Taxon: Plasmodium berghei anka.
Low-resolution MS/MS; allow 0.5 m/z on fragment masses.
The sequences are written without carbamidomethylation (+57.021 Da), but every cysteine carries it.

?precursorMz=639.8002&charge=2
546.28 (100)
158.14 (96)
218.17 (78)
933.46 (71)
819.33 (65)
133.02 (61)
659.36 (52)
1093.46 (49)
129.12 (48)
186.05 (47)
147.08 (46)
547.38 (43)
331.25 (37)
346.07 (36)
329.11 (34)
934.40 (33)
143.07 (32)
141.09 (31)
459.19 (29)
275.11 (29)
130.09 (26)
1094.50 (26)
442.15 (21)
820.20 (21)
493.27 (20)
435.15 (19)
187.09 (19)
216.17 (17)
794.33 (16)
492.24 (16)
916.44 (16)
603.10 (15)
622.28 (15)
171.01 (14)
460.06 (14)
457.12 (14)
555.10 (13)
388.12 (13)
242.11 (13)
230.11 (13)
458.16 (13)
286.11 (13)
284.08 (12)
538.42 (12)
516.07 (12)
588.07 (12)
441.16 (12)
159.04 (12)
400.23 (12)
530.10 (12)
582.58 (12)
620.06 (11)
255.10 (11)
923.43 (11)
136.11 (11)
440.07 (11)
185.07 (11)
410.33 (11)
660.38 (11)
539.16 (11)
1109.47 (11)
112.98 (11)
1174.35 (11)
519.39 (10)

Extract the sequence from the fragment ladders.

A precursor at m/z 639.8002 with charge 2+ means a neutral mass of 1277.586 Da.

Here is the y series, read from the C-terminus and starting from water plus a proton (19.018):
y1 147.08: +128.06 = K/Q
y2 218.17: +71.09 = A
y3 331.25: +113.08 = L/I
y4 459.19: +127.94 = K/Q
y5 546.28: +87.09 = S
y6 659.36: +113.08 = L/I
y7 819.33: +159.97 = C(+57.02)
y8 933.46: +114.13 = N
y9 1093.46: +160.00 = C(+57.02)
Last y -> MH+ (whole peptide): 185.13 = perhaps A + N, or G + K/Q (order unknown)

b series, N-terminal residue first, counted from a proton (1.007):
b2 186.05: +185.04 = perhaps A + N, or G + K/Q (order unknown)
b3 346.07: +160.02 = C(+57.02)
b5 620.06: +273.99 = perhaps C(+57.02) + N, or H + H (order unknown)

Result: (185.04 Da)CNCLS(K/Q)LA(K/Q), incomplete where a mass is shown. Leu and Ile weigh the same, so both are written L.

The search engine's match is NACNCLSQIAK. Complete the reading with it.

NA weighs 185.080, for the gap of 185.04.
Peptide mass: 1277.586 Da (calculated).

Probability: 99%
What each peak is:
ion	m/z
y5	546.28
a2	158.14
y2	218.17
y8	933.46
y7	819.33
y6	659.36
y9	1093.46
y1-H2O	129.12
b2	186.05
y1	147.08
y5 isotope	547.38
y3	331.25
b3	346.07
b3-NH3	329.11
y8 isotope	934.40
y4	459.19
y9 isotope	1094.50
b4-H2O	442.15
y8-NH3	916.44
b5-NH3	603.10
y4-H2O	441.16
b5	620.06
y7++	410.33
y6 isotope	660.38